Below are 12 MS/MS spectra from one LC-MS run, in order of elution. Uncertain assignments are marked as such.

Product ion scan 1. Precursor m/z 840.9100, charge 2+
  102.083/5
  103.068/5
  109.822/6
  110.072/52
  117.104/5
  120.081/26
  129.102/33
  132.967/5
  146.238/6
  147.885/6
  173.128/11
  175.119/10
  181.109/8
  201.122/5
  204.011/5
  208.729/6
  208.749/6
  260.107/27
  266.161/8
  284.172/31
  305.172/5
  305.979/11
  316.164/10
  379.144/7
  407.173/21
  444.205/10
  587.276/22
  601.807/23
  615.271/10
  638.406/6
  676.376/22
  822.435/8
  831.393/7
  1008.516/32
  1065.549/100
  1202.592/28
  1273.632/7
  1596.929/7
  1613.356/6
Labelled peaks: y1 at 175.119, y6 at 676.376, y10 at 1008.516, y11 at 1065.549, y12 at 1202.592, y12²⁺ at 601.807, y13 at 1273.632, b2 at 260.107, b3 at 407.173, b5 at 615.271, a5 at 587.276, p-H2O²⁺ at 831.393, int. TV-CO at 173.128, int. TV at 201.122, int. AFP at 316.164, int. C(cam)FA at 379.144, immonium H at 110.072, immonium F at 120.081
Leading candidate: VC(cam)FAHGGGAFPFTVGR via the M+1 peak - fairly confident, 90%
Elemental formula: C77H110N22O19S | Explained intensity: 69% | Bonds covered: 7 of 15 | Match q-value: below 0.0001 | Stretches of unproven order: V1-C2, G7-F10, P11-G15

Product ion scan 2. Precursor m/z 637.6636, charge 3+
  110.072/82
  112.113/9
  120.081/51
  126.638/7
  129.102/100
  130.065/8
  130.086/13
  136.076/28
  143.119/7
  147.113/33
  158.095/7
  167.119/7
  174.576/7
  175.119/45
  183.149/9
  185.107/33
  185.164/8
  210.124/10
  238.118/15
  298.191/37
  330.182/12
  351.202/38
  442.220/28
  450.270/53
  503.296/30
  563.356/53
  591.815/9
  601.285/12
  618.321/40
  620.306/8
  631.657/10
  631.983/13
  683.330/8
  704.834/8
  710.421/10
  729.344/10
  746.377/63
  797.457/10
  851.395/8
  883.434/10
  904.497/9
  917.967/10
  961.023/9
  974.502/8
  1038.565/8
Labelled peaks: y1 at 175.119, y4 at 503.296, y5 at 618.321, y6 at 746.377, y7 at 883.434, y7²⁺ at 442.220, y11²⁺ at 601.285, b2 at 238.118, b3 at 351.202, b4 at 450.270, b5 at 563.356, b6 at 710.421, b7 at 797.457, b13²⁺ at 704.834, y1-NH3 at 158.095, y6-NH3 at 729.344, a2 at 210.124, p-H2O³⁺ at 631.657, p-NH3³⁺ at 631.983, immonium H at 110.072, immonium F at 120.081
Leading candidate: (+26)-PNIVLFSGSSHQDLSQR - fairly confident, 90%
Explained intensity: 60% | Bonds covered: 11 of 16 | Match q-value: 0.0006 | Stretches of unproven order: P1-N2, G8-S10, L14-Q16

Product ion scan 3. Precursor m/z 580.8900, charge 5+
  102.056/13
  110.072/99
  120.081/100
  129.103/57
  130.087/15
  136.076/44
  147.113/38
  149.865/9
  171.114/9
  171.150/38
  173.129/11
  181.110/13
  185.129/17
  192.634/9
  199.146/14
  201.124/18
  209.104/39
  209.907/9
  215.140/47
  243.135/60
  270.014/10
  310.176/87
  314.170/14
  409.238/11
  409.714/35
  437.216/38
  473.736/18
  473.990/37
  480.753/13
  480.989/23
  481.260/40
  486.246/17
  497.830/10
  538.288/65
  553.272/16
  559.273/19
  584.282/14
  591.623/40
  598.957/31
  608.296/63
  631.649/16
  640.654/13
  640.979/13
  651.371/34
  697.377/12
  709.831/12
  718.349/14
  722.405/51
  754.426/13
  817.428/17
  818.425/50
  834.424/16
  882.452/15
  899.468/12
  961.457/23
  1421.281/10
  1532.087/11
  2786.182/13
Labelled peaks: y1 at 147.113, y2 at 310.176, y3 at 409.238, y4 at 538.288, y5 at 651.371, y6 at 722.405, y7 at 882.452, b2 at 209.104, b4 at 437.216, b5 at 584.282, b6 at 697.377, b7 at 834.424, b8²⁺ at 486.246, b12²⁺ at 709.831, b14³⁺ at 559.273, b15³⁺ at 608.296, b16³⁺ at 640.654, y1-H2O at 129.103, y1-NH3 at 130.087, a2 at 181.110, int. AL at 185.129, int. IE-CO at 215.140, int. IE at 243.135, int. AIE at 314.170, immonium E at 102.056, immonium H at 110.072, immonium F at 120.081, immonium Y at 136.076
Leading candidate: HALDFIHHFNEGKEFPPC(cam)AIEVYK via the M+2 peak - confident, 98%
Elemental formula: C135H192N34O36S | Explained intensity: 64% | Bonds covered: 17 of 23 | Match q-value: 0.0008 | Stretches of unproven order: H1-A2, L3-D4, F9-G12, K13-E14

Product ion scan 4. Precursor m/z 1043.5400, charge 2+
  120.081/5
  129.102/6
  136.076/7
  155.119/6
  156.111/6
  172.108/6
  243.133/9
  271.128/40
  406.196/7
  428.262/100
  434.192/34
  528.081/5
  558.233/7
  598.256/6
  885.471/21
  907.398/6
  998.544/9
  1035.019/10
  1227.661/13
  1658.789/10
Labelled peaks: y4 at 428.262, y9 at 885.471, y10 at 998.544, y12 at 1227.661, b1 at 155.119, b5 at 558.233, b16 at 1658.789, p-NH3²⁺ at 1035.019
Leading candidate: (+26)-KAC(cam)GDSTLTQITAGLDPVGR - doubtful, 30% / anything else - leaning, 70%

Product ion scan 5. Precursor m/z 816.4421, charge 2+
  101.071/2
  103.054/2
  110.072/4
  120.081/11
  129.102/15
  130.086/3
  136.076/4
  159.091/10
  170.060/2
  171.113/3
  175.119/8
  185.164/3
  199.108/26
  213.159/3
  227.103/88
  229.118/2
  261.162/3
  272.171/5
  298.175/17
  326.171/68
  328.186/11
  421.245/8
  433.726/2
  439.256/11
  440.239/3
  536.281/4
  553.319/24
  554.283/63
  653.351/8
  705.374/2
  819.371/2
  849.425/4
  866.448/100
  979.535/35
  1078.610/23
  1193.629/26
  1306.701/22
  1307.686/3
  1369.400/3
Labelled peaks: y1 at 175.119, y3 at 440.239, y4 at 553.319, y7 at 866.448, y7²⁺ at 433.726, y8 at 979.535, y9 at 1078.610, y10 at 1193.629, y11 at 1306.701, b2 at 227.103, b3 at 326.171, b4 at 439.256, b5 at 554.283, b6 at 653.351, y7-NH3 at 849.425, b4-H2O at 421.245, a2 at 199.108, a3 at 298.175, int. AV at 171.113, int. VL-CO at 185.164, int. VL at 213.159, int. LD at 229.118, int. VLD at 328.186, immonium Q at 101.071, immonium H at 110.072
Leading candidate: (+26)-EAVLDVIPTDIHQR - fairly confident, 90%
Explained intensity: 89% | Bonds covered: 9 of 13 | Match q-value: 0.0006 | Stretches of unproven order: E1-A2, P8-D10, H12-Q13

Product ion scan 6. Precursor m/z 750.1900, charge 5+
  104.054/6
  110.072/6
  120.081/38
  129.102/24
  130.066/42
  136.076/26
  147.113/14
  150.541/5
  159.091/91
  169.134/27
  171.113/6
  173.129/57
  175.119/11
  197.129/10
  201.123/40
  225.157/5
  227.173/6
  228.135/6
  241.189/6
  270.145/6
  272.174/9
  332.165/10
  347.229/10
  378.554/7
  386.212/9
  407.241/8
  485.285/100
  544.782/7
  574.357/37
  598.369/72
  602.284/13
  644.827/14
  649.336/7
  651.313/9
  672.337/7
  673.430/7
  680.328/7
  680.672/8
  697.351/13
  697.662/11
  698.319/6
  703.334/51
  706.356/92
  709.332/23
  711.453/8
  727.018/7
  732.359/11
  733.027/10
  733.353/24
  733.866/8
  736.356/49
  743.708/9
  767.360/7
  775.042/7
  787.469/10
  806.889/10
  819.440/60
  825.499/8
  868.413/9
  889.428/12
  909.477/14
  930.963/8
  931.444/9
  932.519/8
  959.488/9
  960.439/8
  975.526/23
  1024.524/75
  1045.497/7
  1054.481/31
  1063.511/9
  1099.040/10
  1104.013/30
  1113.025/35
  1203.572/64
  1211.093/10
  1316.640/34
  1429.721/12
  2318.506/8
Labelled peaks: y1 at 175.119, y2 at 272.174, y3 at 386.212, y4 at 485.285, y5 at 598.369, y6 at 711.453, y7 at 825.499, b2 at 201.123, b16²⁺ at 889.428, y17-H2O²⁺ at 975.526, b3-H2O at 270.145, b15-H2O²⁺ at 806.889, b17-H2O²⁺ at 930.963, b17-NH3²⁺ at 931.444, a2 at 173.129, int. PKDDLY at 732.359, immonium H at 110.072, immonium F at 120.081, immonium Y at 136.076
Leading candidate: LSSLGC(cam)HLKDFGDLSFTPVPKDDLYNNLIVNPR via the M+2 peak - leaning, 80% / LSSLGC(cam)HLKDFGDLSFTPVPKDDLYN(deam)NLIVNPR via the M+1 peak - doubtful, 10% / anything else - doubtful, 10%
The extra dalton could be deamidation or an isotope peak.

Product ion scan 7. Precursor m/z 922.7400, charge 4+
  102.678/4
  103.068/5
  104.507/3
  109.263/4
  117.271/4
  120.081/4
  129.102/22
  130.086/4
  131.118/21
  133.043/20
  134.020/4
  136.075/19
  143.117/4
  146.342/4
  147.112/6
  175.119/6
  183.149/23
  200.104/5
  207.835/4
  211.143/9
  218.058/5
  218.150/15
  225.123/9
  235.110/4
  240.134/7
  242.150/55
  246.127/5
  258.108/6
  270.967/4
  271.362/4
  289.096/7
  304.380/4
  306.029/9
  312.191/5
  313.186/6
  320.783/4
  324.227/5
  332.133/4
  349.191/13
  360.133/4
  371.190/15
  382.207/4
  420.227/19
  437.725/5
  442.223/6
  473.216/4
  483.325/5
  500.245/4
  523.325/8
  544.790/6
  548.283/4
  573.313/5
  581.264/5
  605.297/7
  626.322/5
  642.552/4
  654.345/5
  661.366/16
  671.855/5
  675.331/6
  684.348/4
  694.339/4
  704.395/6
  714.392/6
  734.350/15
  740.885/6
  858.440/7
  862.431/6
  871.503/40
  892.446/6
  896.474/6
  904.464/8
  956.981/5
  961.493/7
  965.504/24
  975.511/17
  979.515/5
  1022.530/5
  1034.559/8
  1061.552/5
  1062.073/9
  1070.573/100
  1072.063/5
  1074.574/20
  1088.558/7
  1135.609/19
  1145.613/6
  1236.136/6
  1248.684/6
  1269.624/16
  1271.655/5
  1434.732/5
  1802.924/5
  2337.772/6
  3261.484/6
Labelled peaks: y1 at 147.112, y2 at 218.150, y3 at 349.191, y4 at 420.227, y5 at 548.283, y6 at 661.366, y8 at 871.503, y9 at 1034.559, y10 at 1135.609, y11 at 1248.684, y16²⁺ at 858.440, y18²⁺ at 965.504, y20²⁺ at 1070.573, y26³⁺ at 904.464, b2 at 242.150, b3 at 371.190, b4 at 442.223, b5 at 605.297, b7 at 862.431, b8 at 975.511, b9 at 1074.574, b10 at 1145.613, b10²⁺ at 573.313, y1-H2O at 129.102, y1-NH3 at 130.086, y18-NH3²⁺ at 956.981, y20-H2O²⁺ at 1061.552, y20-NH3²⁺ at 1062.073, b2-NH3 at 225.123, int. IP-CO at 183.149, int. QA at 200.104, int. IP at 211.143, int. GC(cam) at 218.058, int. QE at 258.108, int. AGC(cam) at 289.096, int. PLT at 312.191, int. LQA at 313.186, int. IPL at 324.227, int. AAGC(cam) at 360.133, int. PILQA at 523.325, immonium C(cam) at 133.043, immonium Y at 136.075
Leading candidate: IQEAYEKIVAAGC(cam)IPLTLGGDHTITYPILQAMAK via the M+2 peak - confident, 99%
Elemental formula: C166H269N41O49S2 | Explained intensity: 67% | Bonds covered: 21 of 33 | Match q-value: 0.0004 | Stretches of unproven order: I1-Q2, E6-K7, A11-I14, P15-L16, T17-L18, G19-T23, P27-I28

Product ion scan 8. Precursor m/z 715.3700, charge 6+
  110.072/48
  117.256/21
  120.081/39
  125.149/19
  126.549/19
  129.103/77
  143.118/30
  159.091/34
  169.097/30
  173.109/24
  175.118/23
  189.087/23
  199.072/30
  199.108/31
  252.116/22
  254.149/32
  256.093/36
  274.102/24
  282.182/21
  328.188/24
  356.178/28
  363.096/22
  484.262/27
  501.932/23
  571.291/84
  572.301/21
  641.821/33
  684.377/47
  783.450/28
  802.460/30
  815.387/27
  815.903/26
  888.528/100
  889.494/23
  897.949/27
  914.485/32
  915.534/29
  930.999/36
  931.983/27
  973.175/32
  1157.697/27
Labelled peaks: y1 at 175.118, y4 at 484.262, y5 at 571.291, y6 at 684.377, y7 at 783.450, y8 at 914.485, y17²⁺ at 930.999, b3 at 274.102, b2-H2O at 199.072, b3-H2O at 256.093, a2 at 189.087, int. PAL at 282.182, int. SC(cam)D at 363.096, immonium H at 110.072
Leading candidate: DTGISC(cam)DPALLPEPNHVMLNHLYALSIKDGVMVLSATHR via the M+2 peak - tentative, 50% / DTGISC(cam)DPALLPEPNHVMLN(deam)HLYALSIKDGVMVLSATHR via the M+1 peak - doubtful, 5% / DTGISC(cam)DPALLPEPN(deam)HVMLNHLYALSIKDGVMVLSATHR via the M+1 peak - doubtful, 5% / anything else - tentative, 40%
The extra dalton could be deamidation or an isotope peak.

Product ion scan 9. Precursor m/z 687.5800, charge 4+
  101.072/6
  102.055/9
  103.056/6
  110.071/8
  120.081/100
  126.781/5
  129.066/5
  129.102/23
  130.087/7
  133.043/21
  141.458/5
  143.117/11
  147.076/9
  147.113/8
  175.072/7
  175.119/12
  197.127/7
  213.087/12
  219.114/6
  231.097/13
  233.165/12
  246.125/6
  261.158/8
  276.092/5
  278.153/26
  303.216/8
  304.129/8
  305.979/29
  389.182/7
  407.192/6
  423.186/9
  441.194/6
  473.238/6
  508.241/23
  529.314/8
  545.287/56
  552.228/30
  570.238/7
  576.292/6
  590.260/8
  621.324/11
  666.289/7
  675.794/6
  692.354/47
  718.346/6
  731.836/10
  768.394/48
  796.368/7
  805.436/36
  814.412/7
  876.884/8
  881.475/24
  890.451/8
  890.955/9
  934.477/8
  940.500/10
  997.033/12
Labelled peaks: y1 at 147.113, y2 at 278.153, y3 at 407.192, y4 at 508.241, y5 at 621.324, y6 at 768.394, y7 at 881.475, b6 at 666.289, b11²⁺ at 675.794, b14²⁺ at 876.884, y1-H2O at 129.102, y1-NH3 at 130.087, y3-H2O at 389.182, a2 at 143.117, immonium E at 102.055, immonium H at 110.071, immonium F at 120.081, immonium C(cam) at 133.043
Leading candidate: AVNEN(deam)HKDYMFLEC(cam)ILFITEMK via the M+1 peak - doubtful, 30% / AVN(deam)ENHKDYMFLEC(cam)ILFITEMK via the M+1 peak - doubtful, 30% / AVNENHKDYMFLEC(cam)ILFITEMK via the M+2 peak - doubtful, 30%
The extra dalton could be deamidation or an isotope peak.

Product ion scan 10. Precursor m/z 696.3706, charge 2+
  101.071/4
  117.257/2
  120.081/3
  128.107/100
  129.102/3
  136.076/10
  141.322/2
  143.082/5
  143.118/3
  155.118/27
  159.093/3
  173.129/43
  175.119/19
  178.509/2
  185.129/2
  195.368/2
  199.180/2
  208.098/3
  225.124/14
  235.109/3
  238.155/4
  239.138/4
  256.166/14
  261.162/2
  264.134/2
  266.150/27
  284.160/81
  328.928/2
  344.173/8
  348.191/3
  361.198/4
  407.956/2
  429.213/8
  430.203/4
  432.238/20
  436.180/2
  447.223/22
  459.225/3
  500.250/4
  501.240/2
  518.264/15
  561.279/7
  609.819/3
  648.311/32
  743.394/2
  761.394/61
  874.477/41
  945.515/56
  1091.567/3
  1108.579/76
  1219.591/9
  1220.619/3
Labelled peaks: y1 at 175.119, y2 at 361.198, y3 at 432.238, y4 at 561.279, y5 at 648.311, y6 at 761.394, y7 at 874.477, y8 at 945.515, y9 at 1108.579, b2 at 284.160, b3 at 447.223, b4 at 518.264, y2-NH3 at 344.173, y10-H2O²⁺ at 609.819, b2-H2O at 266.150, b3-H2O at 429.213, b3-NH3 at 430.203, b4-H2O at 500.250, b4-NH3 at 501.240, a1 at 128.107, a2 at 256.166, int. AI at 185.129, int. YA at 235.109, int. YAI at 348.191, immonium Q at 101.071, immonium Y at 136.076, immonium W at 159.093
Leading candidate: (ac)-LQYAIISEAWR - leaning, 65% / anything else - doubtful, 35%

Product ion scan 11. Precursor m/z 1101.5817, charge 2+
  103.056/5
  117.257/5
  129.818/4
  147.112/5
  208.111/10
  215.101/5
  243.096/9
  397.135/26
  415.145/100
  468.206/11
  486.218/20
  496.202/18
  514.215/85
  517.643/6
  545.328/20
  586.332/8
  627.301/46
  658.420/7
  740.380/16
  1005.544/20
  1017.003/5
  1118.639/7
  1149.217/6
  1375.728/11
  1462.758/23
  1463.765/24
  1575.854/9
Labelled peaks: y1 at 147.112, y5 at 545.328, y6 at 658.420, y9 at 1005.544, y10 at 1118.639, y13 at 1375.728, y14 at 1462.758, y15 at 1575.854, b2 at 243.096, b4 at 415.145, b5 at 514.215, b6 at 627.301, b7 at 740.380, b4-H2O at 397.135, b5-H2O at 496.202, a2 at 215.101, a5 at 486.218, y14+i at 1463.765
Leading candidate: (+26)-ESGDVLLSGAEIFAELGEVIK - fairly confident, 90%
Explained intensity: 88% | Bonds covered: 11 of 20 | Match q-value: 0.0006 | Stretches of unproven order: E1-S2, G3-D4, G9-E11, F13-E15, G17-I20

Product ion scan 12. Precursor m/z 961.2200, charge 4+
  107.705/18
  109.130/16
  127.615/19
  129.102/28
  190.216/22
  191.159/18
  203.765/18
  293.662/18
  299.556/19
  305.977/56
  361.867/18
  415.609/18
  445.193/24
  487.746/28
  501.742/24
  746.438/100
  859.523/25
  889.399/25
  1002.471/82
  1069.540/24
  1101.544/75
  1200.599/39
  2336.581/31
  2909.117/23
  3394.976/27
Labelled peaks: y7 at 746.438, y8 at 859.523, b7 at 889.399, b7²⁺ at 445.193, b8 at 1002.471, b8²⁺ at 501.742, b9 at 1101.544, b10 at 1200.599, y1-H2O at 129.102
Leading candidate: MENFRPNIVVTGC(cam)DAFEEDTWDELLIGSVEVKK via the M+1 peak - tentative, 60% / anything else - tentative, 40%

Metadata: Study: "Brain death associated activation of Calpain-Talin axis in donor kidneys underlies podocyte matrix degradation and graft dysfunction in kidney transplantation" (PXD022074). The sample under study is from Homo sapiens. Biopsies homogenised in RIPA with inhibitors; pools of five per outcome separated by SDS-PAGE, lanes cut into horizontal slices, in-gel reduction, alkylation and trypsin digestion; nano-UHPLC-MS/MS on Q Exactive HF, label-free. Experimental condition: run type: fraction series; material: kidney cortex biopsy, pooled; fraction: gel slice 16. Protease for the digest: trypsin. Run on Q Exactive HF.